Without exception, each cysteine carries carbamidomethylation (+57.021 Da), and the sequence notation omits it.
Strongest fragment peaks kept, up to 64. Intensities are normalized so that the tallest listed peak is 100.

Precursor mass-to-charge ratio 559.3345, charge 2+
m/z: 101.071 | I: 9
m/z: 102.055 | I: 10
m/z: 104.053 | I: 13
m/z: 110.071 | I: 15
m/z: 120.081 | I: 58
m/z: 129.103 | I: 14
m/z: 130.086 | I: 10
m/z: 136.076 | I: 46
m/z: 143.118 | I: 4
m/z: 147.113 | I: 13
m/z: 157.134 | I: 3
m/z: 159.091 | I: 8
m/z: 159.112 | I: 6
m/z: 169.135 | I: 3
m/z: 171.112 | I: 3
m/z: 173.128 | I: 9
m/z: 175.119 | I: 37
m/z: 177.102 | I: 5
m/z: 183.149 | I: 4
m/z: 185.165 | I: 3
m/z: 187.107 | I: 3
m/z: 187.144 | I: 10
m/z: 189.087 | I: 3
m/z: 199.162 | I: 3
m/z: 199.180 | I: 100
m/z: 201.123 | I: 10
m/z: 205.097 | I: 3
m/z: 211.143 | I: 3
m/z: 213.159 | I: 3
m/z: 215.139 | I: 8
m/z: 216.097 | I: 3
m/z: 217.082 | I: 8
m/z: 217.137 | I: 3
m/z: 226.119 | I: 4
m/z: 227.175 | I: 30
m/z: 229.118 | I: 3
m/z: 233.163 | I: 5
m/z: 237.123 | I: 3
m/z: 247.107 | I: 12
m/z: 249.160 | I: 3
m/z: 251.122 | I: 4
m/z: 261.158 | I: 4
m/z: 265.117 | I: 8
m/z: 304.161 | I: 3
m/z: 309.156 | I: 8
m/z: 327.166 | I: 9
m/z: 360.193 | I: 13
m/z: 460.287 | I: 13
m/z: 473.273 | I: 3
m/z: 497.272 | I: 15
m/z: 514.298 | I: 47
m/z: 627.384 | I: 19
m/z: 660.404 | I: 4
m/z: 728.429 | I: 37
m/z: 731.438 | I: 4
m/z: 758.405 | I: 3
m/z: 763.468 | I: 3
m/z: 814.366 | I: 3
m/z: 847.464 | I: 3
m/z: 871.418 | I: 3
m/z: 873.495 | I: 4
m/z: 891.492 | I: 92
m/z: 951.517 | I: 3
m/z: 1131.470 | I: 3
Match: LIYTLPLER
Posterior probability: 99%
Lower-ranked matches: none close
Chemical formula: C53H88N12O14; Precursor mass error: +0.1 ppm; Intensity explained: 61%; Backbone bonds with an ion: 6 of 8; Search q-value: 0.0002; Protein's organism: Homo sapiens; Residues the ladder does not order: P6-L7
Peak assignments: 102.055 is immonium E, 136.076 is immonium Y, 175.119 is y1, 183.149 is LP-CO internal, 187.144 is TL-CO internal, 199.180 is a2, 211.143 is LP internal, 215.139 is TL internal, 227.175 is b2, 237.123 is YT-CO internal, 247.107 is YT-H2O internal, 265.117 is YT internal, 304.161 is y2, 473.273 is b4-H2O, 497.272 is y4-NH3, 514.298 is y4, 627.384 is y5, 728.429 is y6, 891.492 is y7

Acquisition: The specimen is from Homo sapiens. Experimental condition: material: tumor tissue; clinical group: adamantinomatous craniopharyngioma. The proteins were cleaved with trypsin. The mass spectrometer used was Q Exactive Plus, with HCD as the fragmentation method.